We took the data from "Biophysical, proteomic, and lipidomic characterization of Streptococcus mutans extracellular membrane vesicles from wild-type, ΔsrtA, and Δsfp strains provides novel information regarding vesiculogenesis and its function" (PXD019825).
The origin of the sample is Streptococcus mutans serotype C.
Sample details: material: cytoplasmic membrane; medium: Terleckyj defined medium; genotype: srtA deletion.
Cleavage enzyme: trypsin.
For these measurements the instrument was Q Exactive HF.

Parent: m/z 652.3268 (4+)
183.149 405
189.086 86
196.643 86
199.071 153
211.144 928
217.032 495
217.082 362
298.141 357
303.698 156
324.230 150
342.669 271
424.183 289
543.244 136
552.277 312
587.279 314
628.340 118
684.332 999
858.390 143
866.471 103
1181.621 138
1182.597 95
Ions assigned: int(PL-CO) (183.149), a2+ (189.086), b2-H2O+ (199.071), int(PL) (211.144), b2+ (217.082), b3-H2O+ (298.141), int(PLL) (324.230), y6++ (342.669), int(PPND) (424.183), int(PNGHH) (543.244), int(PPNDK) (552.277), y5+ (587.279), y6+ (684.332)
Top hit: DTVPLLPNGHHPAFPGNGTPPNDKN
Assignment confidence: possible
Neutral mass: 2605.278 Da